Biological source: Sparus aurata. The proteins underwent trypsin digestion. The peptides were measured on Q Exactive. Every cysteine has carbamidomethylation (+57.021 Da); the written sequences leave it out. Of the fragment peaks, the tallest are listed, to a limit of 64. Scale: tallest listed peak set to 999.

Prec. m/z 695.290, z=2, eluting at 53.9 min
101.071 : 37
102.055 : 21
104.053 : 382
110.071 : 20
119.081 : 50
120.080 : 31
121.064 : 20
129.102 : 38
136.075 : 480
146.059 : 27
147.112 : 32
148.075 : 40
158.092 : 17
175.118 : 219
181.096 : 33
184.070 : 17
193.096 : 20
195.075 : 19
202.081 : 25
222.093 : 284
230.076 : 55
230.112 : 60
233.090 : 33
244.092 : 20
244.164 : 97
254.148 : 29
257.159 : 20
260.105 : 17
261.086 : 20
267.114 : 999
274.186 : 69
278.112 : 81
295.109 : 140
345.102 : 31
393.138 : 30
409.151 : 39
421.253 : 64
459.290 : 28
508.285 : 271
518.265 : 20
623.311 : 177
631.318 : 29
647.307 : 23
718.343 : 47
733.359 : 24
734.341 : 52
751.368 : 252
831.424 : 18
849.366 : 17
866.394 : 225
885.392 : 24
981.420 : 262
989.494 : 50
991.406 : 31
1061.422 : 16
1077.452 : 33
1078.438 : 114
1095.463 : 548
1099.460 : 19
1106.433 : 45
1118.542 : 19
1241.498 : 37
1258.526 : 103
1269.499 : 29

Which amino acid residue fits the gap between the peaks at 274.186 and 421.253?
Difference 147.067, in line with phenylalanine (F) (residue mass 147.068).

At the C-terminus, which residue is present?
Residue: arginine (R).

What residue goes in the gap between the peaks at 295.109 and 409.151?
Difference 114.042, in line with asparagine (N) (residue mass 114.043).

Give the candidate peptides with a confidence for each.
MYNDDQDSFVR [99%]

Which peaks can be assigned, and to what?
immonium Q = 101.071, immonium M = 104.053, immonium F = 120.080, immonium Y = 136.075, y1-NH3 = 158.092, y1 = 175.118, internal ND-CO = 202.081, internal ND = 230.076, internal DQ = 244.092, y2-NH3 = 257.159, a2 = 267.114, y2 = 274.186, internal YN = 278.112, b2 = 295.109, internal NDD = 345.102, internal YND = 393.138, b3 = 409.151, y3 = 421.253, y4 = 508.285, y5 = 623.311, y6-H2O = 733.359, y6-NH3 = 734.341, y6 = 751.368, y7-NH3 = 849.366, y7 = 866.394, y8 = 981.420, y9-H2O = 1077.452, y9-NH3 = 1078.438, y9 = 1095.463, y10-NH3 = 1241.498, y10 = 1258.526
Likely interfering peptide: ASLEGTLAETQNR, 2+, precursor 695.35. Ions: y4 = 518.265, y5 = 647.307, y6 = 718.343, y7 = 831.424, y9 = 989.494, y10 = 1118.542